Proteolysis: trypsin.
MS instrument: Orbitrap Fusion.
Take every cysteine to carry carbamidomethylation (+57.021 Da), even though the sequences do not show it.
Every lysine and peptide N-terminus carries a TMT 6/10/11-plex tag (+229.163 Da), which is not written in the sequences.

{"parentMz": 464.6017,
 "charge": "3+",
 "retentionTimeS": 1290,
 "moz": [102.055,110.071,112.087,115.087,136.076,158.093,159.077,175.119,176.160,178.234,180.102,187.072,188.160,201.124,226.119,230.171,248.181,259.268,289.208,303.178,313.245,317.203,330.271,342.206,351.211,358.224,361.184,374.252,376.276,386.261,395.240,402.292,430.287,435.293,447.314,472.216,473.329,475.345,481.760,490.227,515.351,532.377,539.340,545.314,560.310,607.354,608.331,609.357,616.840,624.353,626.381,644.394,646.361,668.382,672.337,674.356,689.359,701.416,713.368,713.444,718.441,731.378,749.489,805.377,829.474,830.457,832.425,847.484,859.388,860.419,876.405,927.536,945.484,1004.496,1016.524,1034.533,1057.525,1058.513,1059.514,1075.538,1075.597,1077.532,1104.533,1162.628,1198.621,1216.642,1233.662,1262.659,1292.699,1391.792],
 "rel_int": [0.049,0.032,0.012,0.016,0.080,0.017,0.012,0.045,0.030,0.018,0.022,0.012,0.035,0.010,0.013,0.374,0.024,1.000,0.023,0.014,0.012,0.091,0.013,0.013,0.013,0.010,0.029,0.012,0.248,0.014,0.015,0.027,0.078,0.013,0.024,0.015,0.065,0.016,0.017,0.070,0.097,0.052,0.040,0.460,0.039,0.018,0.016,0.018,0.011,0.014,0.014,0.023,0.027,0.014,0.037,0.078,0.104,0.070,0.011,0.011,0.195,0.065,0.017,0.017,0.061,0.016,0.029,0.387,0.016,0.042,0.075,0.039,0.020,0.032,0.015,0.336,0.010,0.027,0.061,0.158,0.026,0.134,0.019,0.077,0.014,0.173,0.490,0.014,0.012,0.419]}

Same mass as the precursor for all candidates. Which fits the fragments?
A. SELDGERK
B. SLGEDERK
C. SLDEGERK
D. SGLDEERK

C, SLDEGERK. Tally of matched b and y ions: 9 for A, 9 for B, 13 for C and 7 for D.

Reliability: confident
Identified fragments: 376.276 (y1), 532.377 (y2), 718.441 (y4), 847.484 (y5), 481.760 (y6^2+), 1075.597 (y7), 317.203 (b1), 430.287 (b2), 545.314 (b3), 674.356 (b4), 731.378 (b5), 860.419 (b6), 1016.524 (b7), 515.351 (y2-NH3), 644.394 (y3-NH3), 701.416 (y4-NH3), 351.211 (y4-NH3^2+), 829.474 (y5-H2O), 830.457 (y5-NH3), 945.484 (y6-NH3), 713.368 (b5-H2O), 289.208 (a1), 402.292 (a2), 646.361 (a4), 832.425 (a6), 1391.792 (precursor), 472.216 (int EGER), 102.055 (Imm-E), 112.087 (Imm-R-NH3), 230.171 (tag ion)